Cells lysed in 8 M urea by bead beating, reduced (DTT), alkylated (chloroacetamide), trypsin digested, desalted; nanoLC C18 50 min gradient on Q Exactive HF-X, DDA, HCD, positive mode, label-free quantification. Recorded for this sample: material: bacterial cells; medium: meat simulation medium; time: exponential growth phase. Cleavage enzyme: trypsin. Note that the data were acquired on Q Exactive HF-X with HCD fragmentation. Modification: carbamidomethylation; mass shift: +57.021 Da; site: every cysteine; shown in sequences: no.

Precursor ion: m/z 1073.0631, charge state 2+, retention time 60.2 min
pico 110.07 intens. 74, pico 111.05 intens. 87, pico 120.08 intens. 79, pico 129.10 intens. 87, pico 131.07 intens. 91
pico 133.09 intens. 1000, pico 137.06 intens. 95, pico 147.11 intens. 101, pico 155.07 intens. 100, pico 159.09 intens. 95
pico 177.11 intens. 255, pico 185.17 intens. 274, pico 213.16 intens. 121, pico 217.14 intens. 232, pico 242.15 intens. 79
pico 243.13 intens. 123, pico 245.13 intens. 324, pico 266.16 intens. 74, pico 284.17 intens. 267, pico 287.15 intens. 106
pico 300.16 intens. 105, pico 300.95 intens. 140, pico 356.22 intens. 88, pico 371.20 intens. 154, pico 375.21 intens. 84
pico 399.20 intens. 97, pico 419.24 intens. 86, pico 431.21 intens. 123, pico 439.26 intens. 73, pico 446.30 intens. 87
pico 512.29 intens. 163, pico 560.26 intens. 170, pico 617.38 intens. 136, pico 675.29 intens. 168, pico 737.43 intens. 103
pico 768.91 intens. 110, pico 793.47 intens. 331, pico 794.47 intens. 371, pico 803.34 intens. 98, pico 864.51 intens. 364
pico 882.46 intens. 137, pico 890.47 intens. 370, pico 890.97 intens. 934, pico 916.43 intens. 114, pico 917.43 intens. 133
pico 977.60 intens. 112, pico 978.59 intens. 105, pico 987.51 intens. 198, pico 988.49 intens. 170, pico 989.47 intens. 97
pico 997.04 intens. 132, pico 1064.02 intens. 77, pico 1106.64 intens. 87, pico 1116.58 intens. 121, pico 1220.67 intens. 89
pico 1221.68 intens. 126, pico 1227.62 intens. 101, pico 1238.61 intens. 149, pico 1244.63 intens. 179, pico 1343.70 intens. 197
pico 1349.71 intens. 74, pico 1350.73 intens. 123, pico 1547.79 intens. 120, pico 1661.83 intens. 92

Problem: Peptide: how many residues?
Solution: The peptide is 20 residues long.

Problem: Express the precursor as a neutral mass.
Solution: Using (m/z − 1.00728) × 2, the mass is 2144.112 Da.

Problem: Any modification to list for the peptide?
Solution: No, none.

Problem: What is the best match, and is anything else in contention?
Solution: ALGELNGFVQESYSGFSVIK [firm]

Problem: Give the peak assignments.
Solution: y1 147.11, y4 446.30, y7 737.43, y9 987.51, y10 1116.58, y11 1244.63, y12 1343.70, y14 1547.79, y15 1661.83, b3 242.15, b4 371.20, y1-H2O 129.10, b12-H2O 1227.62, Imm-F 120.08

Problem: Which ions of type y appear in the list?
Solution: y1, y4, y7, y9, y10, y11, y12, y14 and y15.

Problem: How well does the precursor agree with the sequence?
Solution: Calculated m/z: 1073.0468; error: +15.2 ppm.

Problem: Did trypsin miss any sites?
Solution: None were missed.

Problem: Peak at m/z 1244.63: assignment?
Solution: m/z 1244.63 is due to y11, that is, the last 11 residues (QESYSGFSVIK), charge 1+.